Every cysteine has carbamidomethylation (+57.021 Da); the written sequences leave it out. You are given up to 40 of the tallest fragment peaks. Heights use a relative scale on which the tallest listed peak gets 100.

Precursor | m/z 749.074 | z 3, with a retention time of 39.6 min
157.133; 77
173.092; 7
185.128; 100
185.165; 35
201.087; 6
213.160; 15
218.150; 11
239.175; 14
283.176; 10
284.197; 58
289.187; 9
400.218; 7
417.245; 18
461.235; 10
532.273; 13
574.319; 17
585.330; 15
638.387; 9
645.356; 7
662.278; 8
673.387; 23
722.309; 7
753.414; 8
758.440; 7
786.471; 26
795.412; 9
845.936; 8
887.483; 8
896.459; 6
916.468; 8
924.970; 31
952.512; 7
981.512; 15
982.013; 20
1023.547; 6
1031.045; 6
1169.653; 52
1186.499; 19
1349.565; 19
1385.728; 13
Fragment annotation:
  218.150 y2+ +AK
  289.187 y3+ +A
  417.245 y4+ +Q
  532.273 y5+ +D
  645.356 y6+ +I
  758.440 y7+ +L
  887.483 y8+ +E
  1169.653 y11+ +PGK
  585.330 y11++
  1385.728 y13+ +SE
  795.412 y15++ +GF
  845.936 y16++ +T
  896.459 y17++ +T
  924.970 y18++ +G
  981.512 y19++ +I
  1031.045 y20++ +V
  185.128 b2+ +AI
  284.197 b3+ +V
  400.218 y4-NH3+
  638.387 b7-H2O+
  157.133 a2+
  185.165 IV-CO internal
  213.160 IV internal
  283.176 PGK internal
  982.013 y19++ 13C
Matches:
1) AIVIGTTGFSEPGKELIDQAAK | very strong, 99%
Molecular formula: C100H165N25O33 | Calculated monoisotopic mass: 2244.2002 Da | Share of listed intensity explained: 75% | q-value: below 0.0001 | Residues whose order the peaks leave open: A1-I2, G8-F9, S10-E11, P12-K14, A21-K22

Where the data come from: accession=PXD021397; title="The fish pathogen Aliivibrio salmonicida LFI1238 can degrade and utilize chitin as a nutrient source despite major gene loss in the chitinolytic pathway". Sample: Aliivibrio salmonicida LFI1238. Sample details: strain: LFI1238; medium: minimal medium with 1% beta-chitin as sole carbon source; time: mid-exponential phase. Digestion enzyme: trypsin. Acquisition details: instrument Q Exactive, fragmentation HCD.